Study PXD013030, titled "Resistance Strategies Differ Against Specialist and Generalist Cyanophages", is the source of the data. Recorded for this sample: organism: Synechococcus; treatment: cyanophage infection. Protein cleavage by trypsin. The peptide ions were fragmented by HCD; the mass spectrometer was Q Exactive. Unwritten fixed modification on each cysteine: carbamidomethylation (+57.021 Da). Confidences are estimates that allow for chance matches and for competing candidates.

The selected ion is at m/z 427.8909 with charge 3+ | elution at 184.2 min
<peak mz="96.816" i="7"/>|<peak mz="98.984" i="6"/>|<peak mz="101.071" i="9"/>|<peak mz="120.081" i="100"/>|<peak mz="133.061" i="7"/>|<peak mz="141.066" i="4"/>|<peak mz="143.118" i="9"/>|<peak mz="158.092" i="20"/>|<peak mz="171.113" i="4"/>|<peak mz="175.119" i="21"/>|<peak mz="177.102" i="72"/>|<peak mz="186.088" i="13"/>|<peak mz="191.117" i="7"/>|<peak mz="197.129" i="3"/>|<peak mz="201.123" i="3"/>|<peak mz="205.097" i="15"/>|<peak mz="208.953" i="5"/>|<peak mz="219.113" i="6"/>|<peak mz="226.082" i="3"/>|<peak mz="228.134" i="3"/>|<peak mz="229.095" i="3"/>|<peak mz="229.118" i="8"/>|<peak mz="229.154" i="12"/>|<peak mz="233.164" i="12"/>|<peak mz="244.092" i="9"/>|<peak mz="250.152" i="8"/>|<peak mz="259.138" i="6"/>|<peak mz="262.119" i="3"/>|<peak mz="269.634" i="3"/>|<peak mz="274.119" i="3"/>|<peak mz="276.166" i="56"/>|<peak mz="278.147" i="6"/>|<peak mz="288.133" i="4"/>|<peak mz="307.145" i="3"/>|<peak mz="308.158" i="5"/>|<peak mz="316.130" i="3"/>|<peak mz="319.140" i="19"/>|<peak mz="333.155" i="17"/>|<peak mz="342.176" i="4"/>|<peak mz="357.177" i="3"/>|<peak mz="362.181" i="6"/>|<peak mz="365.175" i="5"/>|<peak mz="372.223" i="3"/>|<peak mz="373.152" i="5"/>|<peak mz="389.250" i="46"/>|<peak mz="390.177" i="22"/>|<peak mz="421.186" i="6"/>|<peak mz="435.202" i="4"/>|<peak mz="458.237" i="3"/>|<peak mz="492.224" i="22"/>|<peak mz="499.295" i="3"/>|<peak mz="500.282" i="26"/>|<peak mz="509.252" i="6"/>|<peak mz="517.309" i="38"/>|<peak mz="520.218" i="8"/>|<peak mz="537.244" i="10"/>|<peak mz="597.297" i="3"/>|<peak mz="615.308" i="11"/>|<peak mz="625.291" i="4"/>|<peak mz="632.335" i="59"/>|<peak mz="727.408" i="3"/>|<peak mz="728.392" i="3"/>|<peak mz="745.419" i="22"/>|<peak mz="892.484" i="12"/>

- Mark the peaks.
  120.081 Imm-F, 177.102 a(2), 632.335 y(5), 276.166 y(2), 389.250 y(3), 517.309 y(4), 500.282 y(4)-NH3, 390.177 b(4), 745.419 y(6), 175.119 y(1), 158.092 y(1)-NH3, 319.140 b(3), 333.155 int. FNA, 205.097 b(2), 186.088 int. NA, 892.484 y(7), 615.308 y(5)-NH3, 537.244 b(5), 244.092 int. DQ, 101.071 Imm-Q, 250.152 y(4)-H2O++, 229.118 int. ID, 520.218 b(5)-NH3, 191.117 int. AF-CO, 362.181 a(4), 259.138 y(2)-NH3, 219.113 int. AF, 509.252 a(5), 373.152 b(4)-NH3, 308.158 y(5)-NH3++, 499.295 y(4)-H2O, 728.392 y(6)-NH3, 201.123 int. ID-CO, 357.177 int. IDQ, 727.408 y(6)-H2O, 372.223 y(3)-NH3, 262.119 int. FN

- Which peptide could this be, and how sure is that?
  GFNAFIDQITR [secure]

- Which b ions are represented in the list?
  b2, b3, b4 and b5.

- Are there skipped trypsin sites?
  No site was missed.

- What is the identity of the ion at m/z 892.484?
  mz=892.484; ion=y(7); description=the last 7 residues (FIDQITR), charge 1+

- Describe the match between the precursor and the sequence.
  Compared with the calculated m/z (427.8911), the error amounts to -0.4 ppm.